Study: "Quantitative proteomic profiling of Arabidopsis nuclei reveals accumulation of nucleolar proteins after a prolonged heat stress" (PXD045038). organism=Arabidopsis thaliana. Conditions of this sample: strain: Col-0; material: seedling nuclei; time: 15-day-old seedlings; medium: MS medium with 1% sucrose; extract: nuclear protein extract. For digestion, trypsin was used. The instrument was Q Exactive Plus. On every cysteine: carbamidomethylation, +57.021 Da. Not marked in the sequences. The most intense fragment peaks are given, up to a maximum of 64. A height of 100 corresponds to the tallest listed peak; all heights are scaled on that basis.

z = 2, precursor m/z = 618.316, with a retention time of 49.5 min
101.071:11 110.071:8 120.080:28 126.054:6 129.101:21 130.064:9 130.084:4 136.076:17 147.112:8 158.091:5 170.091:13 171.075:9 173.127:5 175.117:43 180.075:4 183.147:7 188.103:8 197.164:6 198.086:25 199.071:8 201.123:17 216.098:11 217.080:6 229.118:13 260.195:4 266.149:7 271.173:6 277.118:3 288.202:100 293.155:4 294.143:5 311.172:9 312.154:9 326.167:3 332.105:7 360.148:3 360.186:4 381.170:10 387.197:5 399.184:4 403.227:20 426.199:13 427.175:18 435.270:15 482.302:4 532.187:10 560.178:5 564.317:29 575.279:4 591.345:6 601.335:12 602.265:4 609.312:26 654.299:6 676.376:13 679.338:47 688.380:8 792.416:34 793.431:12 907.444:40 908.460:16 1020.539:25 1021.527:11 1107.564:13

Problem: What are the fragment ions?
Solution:
y1 +R	175.117
y2 +L	288.202
y3 +F	435.270
y4 +E	564.317
y5 +D	679.338
y6 +L	792.416
y7 +D	907.444
y8 +L	1020.539
y9 +S	1107.564
b2 +QS	216.098
y1-NH3	158.091
y2-NH3	271.173
b2-H2O	198.086
b2-NH3	199.071
b3-H2O	311.172
b3-NH3	312.154
b4-H2O	426.199
b4-NH3	427.175
b6-H2O	654.299
a1	101.071
a2	188.103
prec-H2O^2+	609.312
int SL-CO	173.127
int SL	201.123
int LD	229.118
int EF	277.118
immonium F	120.080

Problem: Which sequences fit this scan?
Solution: QSLDLDEFLR - near certain

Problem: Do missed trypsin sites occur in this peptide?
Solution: No missed sites.

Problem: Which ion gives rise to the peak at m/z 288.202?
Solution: m/z 288.202, ion y2, the last 2 residues (LR), charge 1+.